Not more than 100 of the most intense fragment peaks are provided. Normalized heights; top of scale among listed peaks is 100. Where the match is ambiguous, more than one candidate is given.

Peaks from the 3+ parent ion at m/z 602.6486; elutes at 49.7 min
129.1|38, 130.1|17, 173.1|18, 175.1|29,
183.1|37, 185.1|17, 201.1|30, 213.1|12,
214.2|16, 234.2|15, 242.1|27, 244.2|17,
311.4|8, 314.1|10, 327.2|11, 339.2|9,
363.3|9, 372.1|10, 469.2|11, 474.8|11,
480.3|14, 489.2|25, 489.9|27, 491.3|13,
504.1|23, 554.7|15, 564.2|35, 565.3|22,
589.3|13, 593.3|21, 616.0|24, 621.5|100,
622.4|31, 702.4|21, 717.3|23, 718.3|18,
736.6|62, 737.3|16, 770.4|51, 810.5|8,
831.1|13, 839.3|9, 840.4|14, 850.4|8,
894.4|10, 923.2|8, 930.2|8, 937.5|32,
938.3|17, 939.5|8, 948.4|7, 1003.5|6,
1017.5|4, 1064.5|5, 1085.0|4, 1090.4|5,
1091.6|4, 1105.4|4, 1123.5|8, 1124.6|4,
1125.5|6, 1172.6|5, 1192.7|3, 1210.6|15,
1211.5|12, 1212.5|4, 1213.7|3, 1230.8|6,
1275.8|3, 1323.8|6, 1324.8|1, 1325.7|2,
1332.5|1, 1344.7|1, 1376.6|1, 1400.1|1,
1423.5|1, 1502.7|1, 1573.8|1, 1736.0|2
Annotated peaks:
- y2, 234.2
- y3, 363.3
- y4, 491.3
- y7, 850.4
- y8, 937.5
- y8 2+, 469.2
- y10, 1123.5
- y11, 1210.6
- y12, 1323.8
- y15 3+, 554.7
- b3, 242.1
- b8, 770.4
- b12 2+, 593.3
- y1-H2O, 129.1
- y11-H2O, 1192.7
- y13-H2O 2+, 717.3
- a3, 214.2
- a4, 327.2
- y8 isotope, 938.3
- y10 isotope, 1124.6
- y11 isotope, 1211.5
- y12 isotope, 1324.8
Proposed sequence: SGPLQISSVSEVMKESK
ID confidence: confident, 99%
Close rivals: none in contention
Modifications: none | Formula: C76H132N20O28S | Calculated monoisotopic mass: 1804.9241 Da | Precursor mass error: -0.1 ppm | Explained intensity: 30% | Cleavages seen: 12 of 16 | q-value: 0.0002 | Observed mass: 1804.924 Da

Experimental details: The sample derives from Xenopus laevis. Recorded for this sample: material: egg extract; extract: biotinylated H3.3 N-terminal tail peptide pull-down, streptavidin beads. Proteins were digested with trypsin. The fragmentation method was HCD, and the measurements were made on Orbitrap Fusion. Fragment tolerance: 0.5 m/z.